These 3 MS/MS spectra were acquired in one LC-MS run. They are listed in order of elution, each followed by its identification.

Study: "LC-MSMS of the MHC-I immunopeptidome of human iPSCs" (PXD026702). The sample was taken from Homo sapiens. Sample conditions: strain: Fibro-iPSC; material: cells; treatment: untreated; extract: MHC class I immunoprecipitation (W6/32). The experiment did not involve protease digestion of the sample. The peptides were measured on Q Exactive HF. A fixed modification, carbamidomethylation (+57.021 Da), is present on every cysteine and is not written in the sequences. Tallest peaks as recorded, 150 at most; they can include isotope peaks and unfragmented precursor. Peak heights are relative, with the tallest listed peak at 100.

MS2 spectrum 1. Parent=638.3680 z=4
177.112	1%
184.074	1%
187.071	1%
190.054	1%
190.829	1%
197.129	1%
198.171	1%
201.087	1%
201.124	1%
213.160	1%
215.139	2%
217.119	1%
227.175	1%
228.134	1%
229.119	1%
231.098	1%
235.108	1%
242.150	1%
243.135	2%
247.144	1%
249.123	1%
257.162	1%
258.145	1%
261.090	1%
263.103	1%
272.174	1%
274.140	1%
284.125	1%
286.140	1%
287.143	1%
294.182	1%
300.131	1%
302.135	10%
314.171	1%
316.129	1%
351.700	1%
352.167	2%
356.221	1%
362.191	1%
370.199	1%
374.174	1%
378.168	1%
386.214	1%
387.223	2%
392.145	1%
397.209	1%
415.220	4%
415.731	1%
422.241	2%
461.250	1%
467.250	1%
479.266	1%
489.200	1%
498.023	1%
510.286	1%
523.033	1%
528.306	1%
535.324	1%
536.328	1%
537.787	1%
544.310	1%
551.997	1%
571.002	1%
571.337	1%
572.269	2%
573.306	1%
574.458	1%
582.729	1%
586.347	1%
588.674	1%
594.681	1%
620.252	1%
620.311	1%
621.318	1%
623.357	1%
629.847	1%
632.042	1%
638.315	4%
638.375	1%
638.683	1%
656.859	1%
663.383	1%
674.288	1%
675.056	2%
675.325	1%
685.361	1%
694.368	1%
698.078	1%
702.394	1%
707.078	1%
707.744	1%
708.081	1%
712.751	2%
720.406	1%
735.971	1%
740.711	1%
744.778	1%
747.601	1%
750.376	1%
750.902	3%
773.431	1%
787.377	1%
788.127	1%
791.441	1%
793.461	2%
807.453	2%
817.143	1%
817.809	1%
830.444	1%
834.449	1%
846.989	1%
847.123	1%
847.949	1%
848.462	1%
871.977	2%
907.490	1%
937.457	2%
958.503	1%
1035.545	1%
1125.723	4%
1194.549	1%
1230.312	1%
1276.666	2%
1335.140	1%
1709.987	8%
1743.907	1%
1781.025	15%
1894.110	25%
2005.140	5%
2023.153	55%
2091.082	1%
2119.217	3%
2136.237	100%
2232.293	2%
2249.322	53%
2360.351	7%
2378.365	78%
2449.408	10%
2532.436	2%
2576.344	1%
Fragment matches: 201.087 internal AE; 215.139 internal EI-28; 227.175 internal IL; 242.150 internal LAG; 243.135 internal EI; 272.174 y2; 274.140 a3; 284.125 b3-18; 302.135 b3; 314.171 internal AEI; 356.221 internal EIL; 387.223 a4; 397.209 b4-18; 415.220 b4; 528.306 b5; 632.042 y17^3; 675.056 y18^3; 712.751 y19^3; 793.461 y21^3; 817.143 y22^3; 846.989 y15-17^2; 1125.723 y9; 1709.987 y15; 1781.025 y16; 1894.110 y17; 2005.140 y18-18; 2023.153 y18; 2119.217 y19-17; 2136.237 y19; 2232.293 y20-17; 2249.322 y20; 2360.351 y21-18; 2378.365 y21; 2449.408 y22
Peptide call: TAEILELAGNAARDNKKTRIIPR
Match probability: 90%
Calculated mass: 2549.4402 Da; Cleavages seen: 10 of 22; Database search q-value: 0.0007; Precursor neutral mass: 2549.443 Da

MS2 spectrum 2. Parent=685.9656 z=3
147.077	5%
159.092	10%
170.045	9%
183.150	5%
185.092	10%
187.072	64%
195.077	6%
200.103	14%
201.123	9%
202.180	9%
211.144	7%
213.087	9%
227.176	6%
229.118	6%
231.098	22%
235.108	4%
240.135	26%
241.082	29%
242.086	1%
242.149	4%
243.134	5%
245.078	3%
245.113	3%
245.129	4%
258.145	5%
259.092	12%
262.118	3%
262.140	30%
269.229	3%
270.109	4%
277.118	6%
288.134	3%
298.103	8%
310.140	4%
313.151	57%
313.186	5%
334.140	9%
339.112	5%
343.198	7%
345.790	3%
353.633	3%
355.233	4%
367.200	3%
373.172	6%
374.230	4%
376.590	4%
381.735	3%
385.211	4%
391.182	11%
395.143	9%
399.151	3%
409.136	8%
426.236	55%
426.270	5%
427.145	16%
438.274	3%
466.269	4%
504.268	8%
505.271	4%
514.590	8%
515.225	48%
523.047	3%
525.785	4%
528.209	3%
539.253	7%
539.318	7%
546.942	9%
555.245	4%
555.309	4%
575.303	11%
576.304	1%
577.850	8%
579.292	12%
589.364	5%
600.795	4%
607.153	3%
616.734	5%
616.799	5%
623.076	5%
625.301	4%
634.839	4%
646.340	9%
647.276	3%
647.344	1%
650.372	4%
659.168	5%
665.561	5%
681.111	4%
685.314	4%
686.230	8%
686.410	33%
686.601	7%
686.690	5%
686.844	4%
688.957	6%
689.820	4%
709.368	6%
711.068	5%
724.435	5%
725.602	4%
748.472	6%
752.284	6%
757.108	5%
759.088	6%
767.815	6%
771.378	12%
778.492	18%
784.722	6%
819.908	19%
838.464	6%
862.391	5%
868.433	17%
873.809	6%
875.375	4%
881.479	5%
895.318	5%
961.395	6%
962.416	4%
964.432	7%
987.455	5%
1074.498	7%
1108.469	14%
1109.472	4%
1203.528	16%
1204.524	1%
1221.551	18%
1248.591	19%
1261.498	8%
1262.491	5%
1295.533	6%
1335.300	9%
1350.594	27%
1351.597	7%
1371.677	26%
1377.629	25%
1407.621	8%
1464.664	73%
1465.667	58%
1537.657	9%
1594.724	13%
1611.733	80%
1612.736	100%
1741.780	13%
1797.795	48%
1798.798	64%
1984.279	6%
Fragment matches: 231.098 a2; 241.082 b2-18; 242.086 b2-18 M+1; 245.113 y2-17; 259.092 b2; 262.140 y2; 298.103 b3-18; 334.140 internal GEF; 373.172 y3-18; 385.211 internal AALE; 391.182 y3; 427.145 b4-18; 504.268 y4; 505.271 y4 M+1; 575.303 y5; 576.304 y5 M+1; 646.340 y6; 647.344 y6 M+1; 767.815 b14-18^2; 875.375 y8-17; 1248.591 y11; 1261.498 b11-18; 1262.491 b11-18 M+1; 1377.629 y12; 1464.664 y13; 1465.667 y13 M+1; 1611.733 y14; 1612.736 y14 M+1; 1797.795 y16; 1798.798 y16 M+1
Peptide call: EEGEFSEAREDMAALEKD
Match probability: 99%
Calculated mass: 2054.8739 Da; Cleavages seen: 10 of 17; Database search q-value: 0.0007; Precursor neutral mass: 2054.875 Da

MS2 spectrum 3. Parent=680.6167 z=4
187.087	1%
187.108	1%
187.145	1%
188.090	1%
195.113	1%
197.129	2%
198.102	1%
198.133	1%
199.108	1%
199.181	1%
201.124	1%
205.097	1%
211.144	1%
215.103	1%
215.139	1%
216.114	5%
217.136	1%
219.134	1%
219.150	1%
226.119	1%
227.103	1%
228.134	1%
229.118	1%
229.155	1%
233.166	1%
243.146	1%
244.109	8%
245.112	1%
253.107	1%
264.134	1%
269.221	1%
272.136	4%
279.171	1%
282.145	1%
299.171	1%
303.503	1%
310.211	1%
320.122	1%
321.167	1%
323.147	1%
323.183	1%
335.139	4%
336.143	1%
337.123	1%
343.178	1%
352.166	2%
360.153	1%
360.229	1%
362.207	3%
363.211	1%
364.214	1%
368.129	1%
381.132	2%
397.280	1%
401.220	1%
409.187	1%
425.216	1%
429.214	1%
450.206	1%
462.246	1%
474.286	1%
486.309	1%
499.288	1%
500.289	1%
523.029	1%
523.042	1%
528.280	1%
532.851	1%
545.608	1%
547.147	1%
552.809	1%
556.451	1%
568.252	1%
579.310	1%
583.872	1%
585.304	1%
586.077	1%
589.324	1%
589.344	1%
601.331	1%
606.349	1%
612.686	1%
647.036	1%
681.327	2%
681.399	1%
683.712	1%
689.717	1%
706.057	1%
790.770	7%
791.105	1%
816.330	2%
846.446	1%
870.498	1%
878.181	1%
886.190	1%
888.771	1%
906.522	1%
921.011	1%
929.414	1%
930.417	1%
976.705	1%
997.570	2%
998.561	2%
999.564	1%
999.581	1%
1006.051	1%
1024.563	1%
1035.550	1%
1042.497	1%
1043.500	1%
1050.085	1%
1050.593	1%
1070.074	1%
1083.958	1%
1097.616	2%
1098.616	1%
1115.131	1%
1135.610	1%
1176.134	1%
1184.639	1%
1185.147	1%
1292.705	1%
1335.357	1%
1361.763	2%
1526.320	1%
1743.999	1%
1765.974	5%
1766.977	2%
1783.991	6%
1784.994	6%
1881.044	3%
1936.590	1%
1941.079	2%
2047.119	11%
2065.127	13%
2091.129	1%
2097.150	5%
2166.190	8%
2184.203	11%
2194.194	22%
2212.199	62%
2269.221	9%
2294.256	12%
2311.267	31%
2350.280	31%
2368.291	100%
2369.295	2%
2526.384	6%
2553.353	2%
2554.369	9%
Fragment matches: 187.145 internal IT-28; 195.113 internal PP; 197.129 internal IT-18; 198.133 internal IT-18 M+1; 199.108 internal TP; 201.124 internal TV; 205.097 internal GF; 211.144 internal PI; 215.139 internal IT; 216.114 internal GW-28; 227.103 internal EP; 244.109 internal GW; 245.112 internal GW M+1; 264.134 internal PPS-18; 272.136 b2; 282.145 internal PPS; 343.178 internal VGW; 352.166 y2; 409.187 y3; 429.214 internal PPSF; 528.280 internal PPSFV; 585.304 internal PPSFVG; 589.344 b10-17^2; 1024.563 b18-17^2; 1176.134 b21-17^2; 1184.639 b21^2; 1185.147 b21^2 M+1; 1765.974 b15-18; 1766.977 b15-18 M+1; 1783.991 b15; 1784.994 b15 M+1; 1881.044 b16; 2047.119 b18-18; 2065.127 b18; 2184.203 a19; 2194.194 b19-18; 2212.199 b19; 2294.256 b20-17; 2311.267 b20; 2350.280 b21-18; 2368.291 b21; 2369.295 b21 M+1; 2526.384 a22; 2554.369 b22
Peptide call: RDRRTPITVVKQGFEPPSFVGWF
Match probability: 90%
Calculated mass: 2718.4394 Da; Cleavages seen: 8 of 22; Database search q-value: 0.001; Precursor neutral mass: 2718.438 Da